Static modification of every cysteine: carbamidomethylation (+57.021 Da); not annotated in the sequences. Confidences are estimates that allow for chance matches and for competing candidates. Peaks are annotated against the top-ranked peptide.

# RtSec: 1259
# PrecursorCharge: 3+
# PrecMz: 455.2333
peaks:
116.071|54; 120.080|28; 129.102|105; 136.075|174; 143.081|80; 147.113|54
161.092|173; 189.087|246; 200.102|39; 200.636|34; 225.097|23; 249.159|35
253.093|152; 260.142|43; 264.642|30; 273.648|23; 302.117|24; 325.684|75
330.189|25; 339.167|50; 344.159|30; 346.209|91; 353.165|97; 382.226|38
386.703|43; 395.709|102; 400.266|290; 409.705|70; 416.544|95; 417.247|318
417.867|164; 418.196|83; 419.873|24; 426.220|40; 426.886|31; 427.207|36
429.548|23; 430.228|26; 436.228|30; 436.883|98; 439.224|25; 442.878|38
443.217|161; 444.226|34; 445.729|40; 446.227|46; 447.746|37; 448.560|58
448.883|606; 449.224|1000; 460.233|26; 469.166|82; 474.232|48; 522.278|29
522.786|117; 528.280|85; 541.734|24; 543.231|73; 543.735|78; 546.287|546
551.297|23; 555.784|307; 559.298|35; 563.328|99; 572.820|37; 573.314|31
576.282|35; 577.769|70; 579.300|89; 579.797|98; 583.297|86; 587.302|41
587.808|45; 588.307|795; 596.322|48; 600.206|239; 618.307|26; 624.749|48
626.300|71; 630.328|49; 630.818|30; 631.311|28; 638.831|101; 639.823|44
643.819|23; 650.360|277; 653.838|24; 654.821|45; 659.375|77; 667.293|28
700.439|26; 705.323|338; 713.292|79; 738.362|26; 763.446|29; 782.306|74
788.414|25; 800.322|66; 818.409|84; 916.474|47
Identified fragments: prec-H2O+++ 449.224, y10++ 588.307, y5 546.287, b6 705.323, y4 417.247, b2 189.087, a2 161.092, ELEA internal 443.217, y9++ 522.786, y1-H2O 129.102, y11++ 638.831, y10-NH3++ 579.797, b6++ 353.165, y3 346.209, y10-H2O++ 579.300, y5-H2O 528.280, b7 818.409, AA internal 143.081, y6 659.375, b7++ 409.705, y1 147.113, b8++ 474.232, y8 916.474, MK internal 260.142, AQ internal 200.102, b5 576.282, y5-H2O++ 264.642, b6-H2O++ 344.159, y6++ 330.189, y7 788.414, b3-H2O 302.117, y5++ 273.648
Suggested sequence: STMKQELEAAQK (prob. 0.99)
Modifications: none
Chemical formula: C56H98N16O21S
Theoretical neutral mass: 1362.6813 Da
Bonds covered: 10 of 11
Neutral mass: 1362.678 Da
Residues whose order the peaks leave open: A10-Q11

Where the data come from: Sample conditions: run type: standard. Fragment ions were generated by HCD. Material: synthetic peptides.